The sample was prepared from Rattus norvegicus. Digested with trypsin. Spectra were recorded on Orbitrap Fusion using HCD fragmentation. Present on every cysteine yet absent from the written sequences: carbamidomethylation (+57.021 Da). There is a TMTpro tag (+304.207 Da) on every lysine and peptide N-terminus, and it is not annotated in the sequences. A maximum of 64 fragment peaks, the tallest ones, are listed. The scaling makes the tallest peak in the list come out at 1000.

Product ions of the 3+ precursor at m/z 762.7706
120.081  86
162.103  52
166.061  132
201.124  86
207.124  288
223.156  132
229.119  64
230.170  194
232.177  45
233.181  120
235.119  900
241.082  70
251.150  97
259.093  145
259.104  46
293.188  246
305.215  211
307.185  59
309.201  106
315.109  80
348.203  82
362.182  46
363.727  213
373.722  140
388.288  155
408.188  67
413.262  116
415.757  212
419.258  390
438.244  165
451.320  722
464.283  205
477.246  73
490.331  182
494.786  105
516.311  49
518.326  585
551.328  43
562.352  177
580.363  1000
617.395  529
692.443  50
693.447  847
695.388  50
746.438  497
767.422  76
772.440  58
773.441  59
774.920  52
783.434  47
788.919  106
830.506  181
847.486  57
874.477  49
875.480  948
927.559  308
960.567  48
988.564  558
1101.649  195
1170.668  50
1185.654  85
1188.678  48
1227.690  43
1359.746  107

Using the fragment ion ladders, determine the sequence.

The 3+ precursor ion, m/z 762.7706, has neutral mass 2285.290 Da.

Starting from water plus a proton (19.018), the y series reads from the C-terminus:
y1 451.320: +432.302 = K(+304.21)
y2 580.363: +129.043 = E
y3 693.447: +113.084 = L/I
y4 830.506: +137.059 = H
y5 927.559: +97.053 = P
y? 1185.654: +258.095 = maybe E + E
The last y ion falls 1100.64 short of MH+, which corresponds to unidentified residues

b ions: N-terminus first, starting mass one proton (1.007):
b1 419.258: +418.251 = N with the terminal +304.21
b2 518.326: +99.068 = V
b3 617.395: +99.069 = V
b4 746.438: +129.043 = E
b5 875.480: +129.042 = E
b6 988.564: +113.084 = L/I
b7 1101.649: +113.085 = L/I
b8 1188.678: +87.029 = S
b10 1359.746: +171.068 = tentatively G + N, order unknown

Sequence with mass gaps: NVVEELLS[171.068 Da]PHLEK. L stands for leucine or isoleucine, which have the same mass.

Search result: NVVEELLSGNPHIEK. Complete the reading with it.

GN weighs 171.064, for the gap of 171.068.
Its calculated mass is 2285.288 Da, and the precursor gives 2285.290.

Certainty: 99%
Ions assigned:
ion	m/z
y2	580.363
b5	875.480
internal PH	235.119
y3	693.447
y1	451.320
b2	518.326
b6	988.564
b3	617.395
b4	746.438
b1	419.258
y5	927.559
internal PH-CO	207.124
y4^2+	415.757
whole tag	305.215
y5^2+	464.283
b7	1101.649
a2	490.331
y4	830.506
y2-H2O	562.352
internal EE	259.093
internal HI-CO	223.156
b10	1359.746
b12-NH3^2+	788.919
internal HI	251.150
internal LS	201.124
y8	1185.654
internal PHI	348.203
internal PHIE	477.246
internal EE-H2O	241.082
internal VE	229.119
a5	847.486
b8-H2O	1170.668
b8	1188.678
a6	960.567
internal SGN	259.104
b9-H2O	1227.690